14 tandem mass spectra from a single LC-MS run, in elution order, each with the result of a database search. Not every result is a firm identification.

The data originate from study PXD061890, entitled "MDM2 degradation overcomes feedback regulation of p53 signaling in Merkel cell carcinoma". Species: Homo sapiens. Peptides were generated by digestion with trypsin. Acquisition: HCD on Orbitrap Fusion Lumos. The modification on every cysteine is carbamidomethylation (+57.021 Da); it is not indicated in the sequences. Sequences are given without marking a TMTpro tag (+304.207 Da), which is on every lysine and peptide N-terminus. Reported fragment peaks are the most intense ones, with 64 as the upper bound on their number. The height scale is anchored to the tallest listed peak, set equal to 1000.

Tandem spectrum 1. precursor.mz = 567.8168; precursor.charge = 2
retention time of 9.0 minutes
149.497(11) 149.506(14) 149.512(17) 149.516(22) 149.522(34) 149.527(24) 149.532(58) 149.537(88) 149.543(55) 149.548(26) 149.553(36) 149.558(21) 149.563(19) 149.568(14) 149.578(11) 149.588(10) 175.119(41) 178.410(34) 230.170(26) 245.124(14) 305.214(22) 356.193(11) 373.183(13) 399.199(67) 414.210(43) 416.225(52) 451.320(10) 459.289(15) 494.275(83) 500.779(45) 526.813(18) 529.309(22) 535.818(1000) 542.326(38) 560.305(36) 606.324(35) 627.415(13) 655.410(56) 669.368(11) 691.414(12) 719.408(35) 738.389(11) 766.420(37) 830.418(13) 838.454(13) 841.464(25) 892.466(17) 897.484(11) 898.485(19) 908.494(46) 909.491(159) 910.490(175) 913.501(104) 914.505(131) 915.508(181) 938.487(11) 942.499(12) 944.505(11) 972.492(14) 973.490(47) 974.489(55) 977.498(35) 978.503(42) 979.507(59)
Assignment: PGM(ox)LPGSR, probability 0.65 / another sequence or form, probability 0.35
Observed mass: 1133.619 Da
Labelled peaks: 175.12: y1, 245.12: y2-NH3, 305.21: cleaved tag, 399.20: y4-NH3, 416.23: y4, 459.29: b2, 529.31: y5, 535.82: prec-CH4SO²⁺, 542.33: b3-CH4SO, 606.32: b3, 655.41: b4-CH4SO, 669.37: y7-CH4SO, 691.41: a4, 719.41: b4, 942.50: b7-H2O

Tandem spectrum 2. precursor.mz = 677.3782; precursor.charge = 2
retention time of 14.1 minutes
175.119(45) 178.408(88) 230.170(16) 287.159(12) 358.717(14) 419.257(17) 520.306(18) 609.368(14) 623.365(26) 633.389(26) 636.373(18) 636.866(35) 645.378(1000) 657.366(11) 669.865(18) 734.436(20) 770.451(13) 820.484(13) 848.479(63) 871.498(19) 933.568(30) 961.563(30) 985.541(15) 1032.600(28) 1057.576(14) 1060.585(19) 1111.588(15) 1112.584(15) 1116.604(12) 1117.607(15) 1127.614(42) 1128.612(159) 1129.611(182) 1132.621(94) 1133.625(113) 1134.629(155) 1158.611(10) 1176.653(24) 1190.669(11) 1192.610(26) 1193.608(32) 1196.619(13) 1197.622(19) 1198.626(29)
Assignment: NTLTNIAM(ox)R, probability 0.90
Bonds covered: 8 of 8; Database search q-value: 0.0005; Observed mass: 1352.742 Da
Labelled peaks: 175.12: y1, 419.26: b1, 520.31: b2, 633.39: b3, 645.38: prec-CH4SO²⁺, 657.37: y6-CH4SO, 734.44: b4, 770.45: y7-CH4SO, 820.48: a5, 848.48: b5, 871.50: y8-CH4SO, 933.57: a6, 961.56: b6, 1032.60: b7

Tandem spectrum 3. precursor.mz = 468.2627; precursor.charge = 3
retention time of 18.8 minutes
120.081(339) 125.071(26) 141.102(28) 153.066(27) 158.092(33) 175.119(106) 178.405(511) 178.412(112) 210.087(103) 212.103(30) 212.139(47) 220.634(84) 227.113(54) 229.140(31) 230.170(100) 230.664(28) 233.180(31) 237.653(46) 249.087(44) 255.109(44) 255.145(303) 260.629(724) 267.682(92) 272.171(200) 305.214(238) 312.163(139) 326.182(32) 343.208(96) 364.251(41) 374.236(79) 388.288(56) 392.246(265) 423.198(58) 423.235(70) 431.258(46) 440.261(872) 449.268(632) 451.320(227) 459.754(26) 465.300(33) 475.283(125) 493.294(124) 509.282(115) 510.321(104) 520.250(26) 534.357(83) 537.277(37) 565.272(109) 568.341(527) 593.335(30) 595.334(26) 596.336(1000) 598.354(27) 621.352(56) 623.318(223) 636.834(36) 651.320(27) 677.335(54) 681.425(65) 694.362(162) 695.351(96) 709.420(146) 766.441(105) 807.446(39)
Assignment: SGFLGT(-h2o)NPAPR, probability 0.90
Bonds covered: 9 of 10; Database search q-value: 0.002; Observed mass: 1401.766 Da
Labelled peaks: 120.08: immonium F, 158.09: y1-NH3, 175.12: y1, 212.10: int. NP, 220.63: y4²⁺, 255.11: int. GT(-h2o)N, 255.15: y2-NH3, 272.17: y2, 305.21: cleaved tag, 326.18: y3-NH3, 343.21: y3, 364.25: a1, 392.25: b1, 423.24: y4-NH3, 431.26: b2-H2O, 440.26: y4, 449.27: b2, 537.28: y5-NH3, 568.34: a3, 596.34: b3, 677.34: y7-NH3, 681.43: a4, 694.36: y7, 709.42: b4, 766.44: b5, 807.45: y8

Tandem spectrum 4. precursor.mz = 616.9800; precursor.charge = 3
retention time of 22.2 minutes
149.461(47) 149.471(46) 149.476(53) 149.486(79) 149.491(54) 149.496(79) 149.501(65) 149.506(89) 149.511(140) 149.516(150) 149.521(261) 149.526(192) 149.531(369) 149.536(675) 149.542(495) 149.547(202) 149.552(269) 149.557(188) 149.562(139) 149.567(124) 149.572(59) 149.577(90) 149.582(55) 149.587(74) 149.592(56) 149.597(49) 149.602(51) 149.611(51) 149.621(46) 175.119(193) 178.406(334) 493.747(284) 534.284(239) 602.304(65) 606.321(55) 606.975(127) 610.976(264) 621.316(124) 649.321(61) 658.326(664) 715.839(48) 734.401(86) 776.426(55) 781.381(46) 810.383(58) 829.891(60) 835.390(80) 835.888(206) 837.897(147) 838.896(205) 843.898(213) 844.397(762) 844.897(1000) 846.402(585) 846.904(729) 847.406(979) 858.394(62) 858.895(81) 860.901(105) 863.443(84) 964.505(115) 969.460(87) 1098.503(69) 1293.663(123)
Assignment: NDSLESTGLGLSSSR plus a sodium ion in place of a proton (+21.982 Da), site not determined, probability 0.90
Observed mass: 1847.918 Da
Labelled peaks: 175.12: y1, 534.28: b2, 606.32: y6, 610.98: prec-H2O³⁺, 621.32: b3, 649.32: y13-H2O²⁺, 658.33: y13²⁺, 715.84: y14²⁺, 734.40: b4, 776.43: y8, 964.51: y10, 1098.50: y11-NH3

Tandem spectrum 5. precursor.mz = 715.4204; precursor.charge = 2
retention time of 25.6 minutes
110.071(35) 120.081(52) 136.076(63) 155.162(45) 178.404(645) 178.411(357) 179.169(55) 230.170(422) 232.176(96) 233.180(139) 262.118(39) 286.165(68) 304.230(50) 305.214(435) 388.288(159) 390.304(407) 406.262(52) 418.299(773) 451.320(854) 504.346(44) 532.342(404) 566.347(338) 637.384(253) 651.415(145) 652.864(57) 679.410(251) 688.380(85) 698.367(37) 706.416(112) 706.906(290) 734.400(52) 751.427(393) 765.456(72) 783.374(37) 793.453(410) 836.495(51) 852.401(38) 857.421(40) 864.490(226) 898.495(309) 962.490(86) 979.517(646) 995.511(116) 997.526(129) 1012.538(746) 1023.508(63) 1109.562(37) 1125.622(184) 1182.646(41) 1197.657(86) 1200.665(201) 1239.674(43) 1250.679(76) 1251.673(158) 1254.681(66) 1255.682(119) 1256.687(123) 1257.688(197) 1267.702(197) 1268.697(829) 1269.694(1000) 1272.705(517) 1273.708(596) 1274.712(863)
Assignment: INFNADK, probability 0.99
Bonds covered: 6 of 6; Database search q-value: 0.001; Observed mass: 1428.826 Da
Labelled peaks: 120.08: immonium F, 262.12: int. NF, 305.21: cleaved tag, 390.30: a1, 418.30: b1, 451.32: y1, 504.35: a2, 532.34: b2, 566.35: y2, 637.38: y3, 651.42: a3, 679.41: b3, 706.42: prec-H2O²⁺, 706.91: prec-NH3²⁺, 734.40: y4-NH3, 751.43: y4, 765.46: a4, 793.45: b4, 836.50: a5, 864.49: b5, 898.50: y5, 962.49: b6-NH3, 979.52: b6, 995.51: y6-NH3, 1012.54: y6

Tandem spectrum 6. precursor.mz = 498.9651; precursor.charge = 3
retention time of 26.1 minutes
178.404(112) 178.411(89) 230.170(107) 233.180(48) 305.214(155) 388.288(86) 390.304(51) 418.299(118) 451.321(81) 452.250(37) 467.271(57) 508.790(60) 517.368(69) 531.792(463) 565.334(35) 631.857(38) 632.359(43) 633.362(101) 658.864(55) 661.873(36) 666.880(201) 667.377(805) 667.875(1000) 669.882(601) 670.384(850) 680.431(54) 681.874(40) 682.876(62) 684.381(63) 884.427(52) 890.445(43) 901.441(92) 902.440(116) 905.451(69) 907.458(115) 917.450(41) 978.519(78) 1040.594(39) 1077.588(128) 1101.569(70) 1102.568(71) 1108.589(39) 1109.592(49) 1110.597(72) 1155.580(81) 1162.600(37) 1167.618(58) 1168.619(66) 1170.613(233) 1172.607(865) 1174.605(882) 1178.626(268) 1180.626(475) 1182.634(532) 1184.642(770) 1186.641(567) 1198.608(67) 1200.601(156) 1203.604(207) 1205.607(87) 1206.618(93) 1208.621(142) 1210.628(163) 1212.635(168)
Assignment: unassigned
Observed mass: 1493.873 Da

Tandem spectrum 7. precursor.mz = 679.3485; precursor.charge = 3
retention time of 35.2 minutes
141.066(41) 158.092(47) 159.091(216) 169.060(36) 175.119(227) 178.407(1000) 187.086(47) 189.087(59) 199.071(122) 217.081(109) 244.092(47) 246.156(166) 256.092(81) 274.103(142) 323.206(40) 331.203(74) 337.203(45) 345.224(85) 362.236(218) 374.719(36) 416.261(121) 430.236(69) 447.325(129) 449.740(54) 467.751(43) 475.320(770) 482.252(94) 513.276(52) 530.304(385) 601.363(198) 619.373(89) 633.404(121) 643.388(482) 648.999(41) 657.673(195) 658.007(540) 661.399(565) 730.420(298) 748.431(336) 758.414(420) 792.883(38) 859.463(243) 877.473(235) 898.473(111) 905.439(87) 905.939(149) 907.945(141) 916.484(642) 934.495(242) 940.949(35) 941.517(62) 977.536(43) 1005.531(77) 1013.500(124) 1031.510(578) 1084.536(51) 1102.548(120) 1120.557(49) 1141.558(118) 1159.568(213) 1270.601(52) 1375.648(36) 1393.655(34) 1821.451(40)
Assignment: GIWSEGADGTDINAVAR, probability 0.99
Bonds covered: 16 of 16; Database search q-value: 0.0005; Observed mass: 2035.024 Da
Labelled peaks: 158.09: y1-NH3, 159.09: immonium W, 175.12: y1, 189.09: int. SE-CO, 199.07: int. SE-H2O, 217.08: int. SE, 244.09: int. GAD, 246.16: y2, 256.09: int. SEG-H2O, 274.10: int. SEG, 345.22: y3, 362.24: b1, 416.26: y4, 430.24: y8²⁺, 447.33: a2, 449.74: y9-H2O²⁺, 475.32: b2, 513.28: y5-NH3, 530.30: y5, 633.40: a3, 643.39: y6, 661.40: b3, 730.42: b4-H2O, 748.43: b4, 758.41: y7, 859.46: y8, 877.47: b5, 898.47: y9-H2O, 916.48: y9, 934.50: b6, 977.54: a7, 1005.53: b7, 1013.50: y10-H2O, 1031.51: y10, 1084.54: y11-H2O, 1102.55: y11, 1120.56: b8, 1141.56: y12-H2O, 1159.57: y12, 1270.60: y13-H2O, 1375.65: y14, 1393.66: b11

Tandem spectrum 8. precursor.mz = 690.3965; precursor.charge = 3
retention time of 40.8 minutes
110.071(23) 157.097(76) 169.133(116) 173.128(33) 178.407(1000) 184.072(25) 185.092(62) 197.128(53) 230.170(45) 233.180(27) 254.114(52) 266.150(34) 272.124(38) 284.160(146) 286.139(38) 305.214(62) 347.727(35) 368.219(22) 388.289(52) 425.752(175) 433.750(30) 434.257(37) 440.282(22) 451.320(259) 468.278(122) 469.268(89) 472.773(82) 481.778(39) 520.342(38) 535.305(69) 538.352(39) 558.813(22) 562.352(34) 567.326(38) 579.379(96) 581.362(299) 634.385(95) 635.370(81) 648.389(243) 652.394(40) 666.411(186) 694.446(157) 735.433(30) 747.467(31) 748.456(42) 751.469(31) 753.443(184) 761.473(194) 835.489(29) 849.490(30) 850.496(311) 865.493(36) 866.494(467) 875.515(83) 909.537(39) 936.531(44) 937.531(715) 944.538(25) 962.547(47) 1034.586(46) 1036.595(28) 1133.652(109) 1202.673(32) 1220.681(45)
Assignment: not identified
Observed mass: 2068.168 Da

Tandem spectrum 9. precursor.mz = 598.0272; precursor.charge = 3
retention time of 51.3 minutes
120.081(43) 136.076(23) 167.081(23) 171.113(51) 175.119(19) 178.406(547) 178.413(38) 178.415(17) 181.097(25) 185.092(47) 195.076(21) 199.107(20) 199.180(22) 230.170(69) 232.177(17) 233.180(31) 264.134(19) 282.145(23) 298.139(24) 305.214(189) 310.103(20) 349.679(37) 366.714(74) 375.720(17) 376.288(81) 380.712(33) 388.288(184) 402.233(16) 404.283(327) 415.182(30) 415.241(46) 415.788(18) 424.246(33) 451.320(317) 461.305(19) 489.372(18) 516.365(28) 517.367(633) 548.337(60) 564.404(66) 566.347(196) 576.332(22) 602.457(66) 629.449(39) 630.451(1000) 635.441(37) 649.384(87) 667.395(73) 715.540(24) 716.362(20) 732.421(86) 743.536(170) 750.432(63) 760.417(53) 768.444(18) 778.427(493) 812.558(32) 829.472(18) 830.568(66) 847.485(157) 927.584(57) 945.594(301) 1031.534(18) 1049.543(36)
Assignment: unassigned
Observed mass: 1791.060 Da

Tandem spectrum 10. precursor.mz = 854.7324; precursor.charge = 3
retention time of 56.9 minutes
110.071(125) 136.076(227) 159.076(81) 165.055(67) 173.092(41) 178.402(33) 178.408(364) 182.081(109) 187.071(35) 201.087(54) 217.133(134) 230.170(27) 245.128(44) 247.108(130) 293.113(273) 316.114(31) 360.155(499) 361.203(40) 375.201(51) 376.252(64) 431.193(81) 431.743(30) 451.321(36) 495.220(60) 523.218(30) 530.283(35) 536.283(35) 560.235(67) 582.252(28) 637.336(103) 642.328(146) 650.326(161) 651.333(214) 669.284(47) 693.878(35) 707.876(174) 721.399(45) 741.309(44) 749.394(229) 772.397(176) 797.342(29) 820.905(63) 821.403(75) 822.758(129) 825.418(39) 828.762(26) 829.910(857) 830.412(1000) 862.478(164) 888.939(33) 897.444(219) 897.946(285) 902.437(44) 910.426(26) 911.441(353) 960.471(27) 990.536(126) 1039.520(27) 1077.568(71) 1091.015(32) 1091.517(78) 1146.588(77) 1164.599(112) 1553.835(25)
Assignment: ACNVLQSSHLEDYPFN(deam)AEY, probability 0.90
Bonds covered: 15 of 18; Observed mass: 2561.175 Da
Labelled peaks: 110.07: immonium H, 136.08: immonium Y, 159.08: int. N(deam)A-CO, 173.09: int. AE-CO, 182.08: y1, 187.07: int. N(deam)A, 201.09: int. AE, 217.13: int. PF-CO, 245.13: int. PF, 293.11: y2-H2O, 316.11: int. N(deam)AE, 360.16: int. PFN(deam), 376.25: b1, 431.19: int. PFN(deam)A, 495.22: int. HLED, 523.22: int. DYPF, 536.28: b2, 560.24: int. PFN(deam)AE, 642.33: b9-H2O²⁺, 650.33: b3, 651.33: b9²⁺, 707.88: b10²⁺, 721.40: a4, 741.31: y6, 749.39: b4, 772.40: b11²⁺, 820.91: b12-H2O²⁺, 821.40: b12-NH3²⁺, 829.91: b12²⁺, 830.41: b12²⁺ iso1, 862.48: b5, 902.44: b13-H2O²⁺, 911.44: b13²⁺, 990.54: b6, 1077.57: b7, 1091.02: b16²⁺, 1091.52: b16²⁺ iso1, 1146.59: b8-H2O, 1164.60: b8

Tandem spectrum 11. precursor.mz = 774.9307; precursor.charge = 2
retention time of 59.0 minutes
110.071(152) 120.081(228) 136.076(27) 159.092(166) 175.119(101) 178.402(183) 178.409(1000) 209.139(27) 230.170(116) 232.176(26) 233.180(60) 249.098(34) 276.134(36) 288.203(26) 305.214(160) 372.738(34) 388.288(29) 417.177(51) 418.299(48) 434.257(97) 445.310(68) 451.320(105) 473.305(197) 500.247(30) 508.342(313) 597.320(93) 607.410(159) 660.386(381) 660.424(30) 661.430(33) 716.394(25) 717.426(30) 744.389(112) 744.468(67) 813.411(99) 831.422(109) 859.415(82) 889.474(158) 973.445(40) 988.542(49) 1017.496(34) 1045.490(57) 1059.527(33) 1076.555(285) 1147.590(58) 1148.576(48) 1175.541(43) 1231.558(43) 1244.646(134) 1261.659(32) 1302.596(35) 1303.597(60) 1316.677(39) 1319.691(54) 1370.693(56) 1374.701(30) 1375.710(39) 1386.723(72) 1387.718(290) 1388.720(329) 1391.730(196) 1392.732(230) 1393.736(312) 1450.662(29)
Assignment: PAPFGDVCLLR, probability 0.99
Bonds covered: 8 of 10; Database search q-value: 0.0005; Observed mass: 1547.847 Da
Labelled peaks: 120.08: immonium F, 175.12: y1, 288.20: y2, 305.21: cleaved tag, 417.18: int. PFGD, 445.31: a2, 473.31: b2, 660.39: y5, 717.43: b4, 889.47: b6, 988.54: b7, 1059.53: y9-NH3, 1076.56: y9, 1147.59: y10, 1148.58: b8, 1261.66: b9

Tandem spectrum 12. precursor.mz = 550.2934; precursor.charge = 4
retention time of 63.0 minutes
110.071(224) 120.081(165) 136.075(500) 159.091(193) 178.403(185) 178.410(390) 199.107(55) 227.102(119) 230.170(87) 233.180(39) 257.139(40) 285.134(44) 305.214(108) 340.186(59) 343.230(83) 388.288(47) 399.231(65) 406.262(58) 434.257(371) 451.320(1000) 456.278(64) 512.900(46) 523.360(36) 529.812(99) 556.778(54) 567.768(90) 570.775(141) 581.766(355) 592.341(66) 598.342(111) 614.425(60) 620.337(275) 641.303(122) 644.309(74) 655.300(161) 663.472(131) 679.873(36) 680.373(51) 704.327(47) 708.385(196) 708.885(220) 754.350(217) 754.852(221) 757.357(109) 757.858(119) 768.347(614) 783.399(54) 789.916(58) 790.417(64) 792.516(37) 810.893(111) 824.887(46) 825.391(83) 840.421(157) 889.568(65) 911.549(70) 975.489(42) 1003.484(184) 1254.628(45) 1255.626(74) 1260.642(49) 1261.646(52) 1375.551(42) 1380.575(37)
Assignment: EWYGYHFPELVK + a sodium ion in place of a proton (+21.982 Da) (site open), probability 0.90
Observed mass: 2197.144 Da
Labelled peaks: 110.07: immonium H, 120.08: immonium F, 136.08: immonium Y, 159.09: immonium W, 257.14: int. HF-CO, 285.13: int. HF, 305.21: cleaved tag, 399.23: y7³⁺, 406.26: a1, 434.26: b1, 451.32: y1, 456.28: y5²⁺, 529.81: y6²⁺, 570.78: b6²⁺, 592.34: a2, 598.34: y7²⁺, 620.34: b2, 644.31: b7²⁺, 663.47: y3, 679.87: y8²⁺, 680.37: y8²⁺ iso1, 708.39: y9²⁺, 708.89: y9²⁺ iso1, 768.35: b9²⁺, 783.40: b3, 789.92: y10²⁺, 790.42: y10²⁺ iso1, 824.89: b10²⁺, 825.39: b10²⁺ iso1, 840.42: b4, 911.55: y5, 975.49: a5, 1003.48: b5

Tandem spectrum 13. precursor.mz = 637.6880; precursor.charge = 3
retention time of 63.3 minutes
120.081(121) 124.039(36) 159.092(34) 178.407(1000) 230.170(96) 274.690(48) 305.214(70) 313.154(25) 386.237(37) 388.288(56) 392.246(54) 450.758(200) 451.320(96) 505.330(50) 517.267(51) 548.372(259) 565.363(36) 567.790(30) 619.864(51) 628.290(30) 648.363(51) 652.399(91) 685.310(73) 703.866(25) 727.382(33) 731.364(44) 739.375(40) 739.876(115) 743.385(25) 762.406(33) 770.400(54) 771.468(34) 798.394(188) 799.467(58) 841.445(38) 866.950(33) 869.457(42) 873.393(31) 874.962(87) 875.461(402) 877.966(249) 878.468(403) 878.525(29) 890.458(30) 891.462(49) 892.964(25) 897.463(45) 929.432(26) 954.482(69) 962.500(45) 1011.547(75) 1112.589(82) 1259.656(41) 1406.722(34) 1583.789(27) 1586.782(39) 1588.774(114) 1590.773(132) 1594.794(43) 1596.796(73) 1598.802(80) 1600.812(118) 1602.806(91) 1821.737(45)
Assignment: no peptide assigned
Observed mass: 1910.042 Da

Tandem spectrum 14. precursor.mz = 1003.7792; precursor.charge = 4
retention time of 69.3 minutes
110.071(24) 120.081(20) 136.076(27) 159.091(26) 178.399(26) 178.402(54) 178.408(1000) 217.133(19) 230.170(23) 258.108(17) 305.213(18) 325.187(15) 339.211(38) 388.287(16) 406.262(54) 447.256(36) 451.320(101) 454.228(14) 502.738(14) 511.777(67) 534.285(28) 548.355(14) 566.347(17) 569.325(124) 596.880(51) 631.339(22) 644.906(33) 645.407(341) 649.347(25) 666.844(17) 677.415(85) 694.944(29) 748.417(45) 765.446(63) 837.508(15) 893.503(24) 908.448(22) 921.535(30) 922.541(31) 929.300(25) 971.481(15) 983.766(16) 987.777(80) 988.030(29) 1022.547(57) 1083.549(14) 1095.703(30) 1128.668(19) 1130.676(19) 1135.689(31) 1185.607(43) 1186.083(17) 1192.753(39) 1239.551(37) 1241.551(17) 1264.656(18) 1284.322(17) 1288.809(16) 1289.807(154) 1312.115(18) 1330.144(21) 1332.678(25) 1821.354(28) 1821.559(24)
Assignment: TYPVQEYFLEDCIQM(ox)THFVPPPKDK via the M+1 peak, probability 0.95
Bonds covered: 13 of 24; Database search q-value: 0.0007; Observed mass: 4011.088 Da (M+1 peak)
Labelled peaks: 110.07: immonium H, 120.08: immonium F, 136.08: immonium Y, 305.21: cleaved tag, 325.19: int. PVQ, 406.26: b1, 451.32: y1, 454.23: int. PVQE, 548.36: y4²⁺, 566.35: y2, 569.33: b2, 596.88: y5²⁺, 645.41: y6²⁺, 694.94: y7²⁺, 765.45: b4, 893.50: b5, 1022.55: b6, 1095.70: y4, 1185.61: b7, 1192.75: y5, 1289.81: y6, 1312.12: b18²⁺, 1332.68: b8